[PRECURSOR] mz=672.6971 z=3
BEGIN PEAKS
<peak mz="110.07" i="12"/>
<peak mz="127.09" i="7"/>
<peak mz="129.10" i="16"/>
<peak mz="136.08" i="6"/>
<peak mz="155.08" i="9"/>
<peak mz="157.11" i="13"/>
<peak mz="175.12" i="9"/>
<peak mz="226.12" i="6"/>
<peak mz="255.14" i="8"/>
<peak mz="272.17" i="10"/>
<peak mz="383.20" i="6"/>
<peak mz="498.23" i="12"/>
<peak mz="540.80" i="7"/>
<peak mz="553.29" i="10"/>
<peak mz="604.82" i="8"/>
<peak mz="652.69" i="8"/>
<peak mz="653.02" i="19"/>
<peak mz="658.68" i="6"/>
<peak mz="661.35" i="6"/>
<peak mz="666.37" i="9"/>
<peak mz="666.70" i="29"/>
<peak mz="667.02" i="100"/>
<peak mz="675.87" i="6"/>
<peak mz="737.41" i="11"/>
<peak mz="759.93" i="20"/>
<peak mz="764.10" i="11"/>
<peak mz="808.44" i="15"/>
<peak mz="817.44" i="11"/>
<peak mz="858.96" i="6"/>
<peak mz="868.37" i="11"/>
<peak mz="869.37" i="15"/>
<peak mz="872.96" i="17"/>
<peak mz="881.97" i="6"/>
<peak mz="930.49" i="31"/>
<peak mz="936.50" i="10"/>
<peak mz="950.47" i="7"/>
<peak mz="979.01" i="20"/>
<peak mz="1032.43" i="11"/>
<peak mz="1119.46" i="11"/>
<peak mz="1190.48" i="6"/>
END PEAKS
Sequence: RPEDREALLQAALSGHPR, probability 0.99
Modifications: none; Monoisotopic mass: 2015.0661 Da; Precursor mass error: +1.7 ppm
Annotation:
precursor-17^3	667.02
y17^2	930.49
precursor-18^3	666.70
y14^2	759.93
b16^2	872.96
y8	808.44
y1-18	157.11
b4	498.23
H immonium	110.07
y7	737.41
y15^2	817.44
y2	272.17
y5	553.29
y9	936.50
y1	175.12
y6	666.37
y2-17	255.14
b10^2	604.82
b8-17	950.47
b9^2	540.80
b3	383.20
y16^2	881.97
b12^2	675.87

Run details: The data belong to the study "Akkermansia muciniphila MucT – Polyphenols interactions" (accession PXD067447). The sample was prepared from Akkermansia muciniphila ATCC BAA-835. Conditions of this sample: strain: MucT (ATCC BAA-835); material: cells; medium: basal medium; treatment: vehicle control; time: 21 h. Enzyme used for proteolysis: trypsin. Precursors were fragmented using HCD; instrument: Orbitrap Exploris 480.